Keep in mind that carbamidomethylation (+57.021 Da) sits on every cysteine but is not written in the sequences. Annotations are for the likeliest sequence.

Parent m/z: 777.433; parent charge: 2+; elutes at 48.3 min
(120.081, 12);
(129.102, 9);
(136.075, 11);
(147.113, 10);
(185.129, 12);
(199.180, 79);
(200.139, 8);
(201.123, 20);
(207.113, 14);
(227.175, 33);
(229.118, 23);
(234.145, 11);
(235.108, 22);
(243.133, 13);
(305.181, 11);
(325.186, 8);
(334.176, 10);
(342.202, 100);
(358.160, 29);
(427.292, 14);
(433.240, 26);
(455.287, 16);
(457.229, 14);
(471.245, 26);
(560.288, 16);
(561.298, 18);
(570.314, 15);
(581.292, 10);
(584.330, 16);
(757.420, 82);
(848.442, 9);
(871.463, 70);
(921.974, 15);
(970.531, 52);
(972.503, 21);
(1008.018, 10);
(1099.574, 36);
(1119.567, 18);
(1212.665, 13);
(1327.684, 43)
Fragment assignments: 147.11 y1+, 234.15 y2+, 305.18 y3+, 433.24 y5+, 561.30 y6+, 757.42 y8+, 871.46 y9+, 970.53 y10+, 1099.57 y11+, 1212.67 y12+, 1327.68 y13+, 227.18 b2+, 342.20 b3+, 455.29 b4+, 584.33 b5+, 129.10 y1-H2O+, 199.18 a2+, 427.29 a4+, 201.12 int ID-CO, 229.12 int ID, 243.13 int LQ(+0.98), 325.19 int PVQ, 358.16 int DLQ(+0.98), 457.23 int DLQ(+0.98)V, 471.25 int IDLQ(+0.98)
ID: IIDLQ(+0.98)VNPVQGAASK, probability 99%
Calculated monoisotopic mass: 1552.8461 Da
Cleavages seen: 11 of 14
Source protein: Cytochrome c oxidase subunit 4 (PSYICH_LOCUS10883, A0A9P0D333)
Location: 156-170
Taxon: Psylliodes chrysocephalus
Order taken from the database: P8-V9, G11-A12

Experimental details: The sample is from Psylliodes chrysocephalus. Sample conditions: material: whole body, adult females (pool of 4). enzyme=trypsin. Spectra were acquired by HCD fragmentation; the instrument was Q Exactive.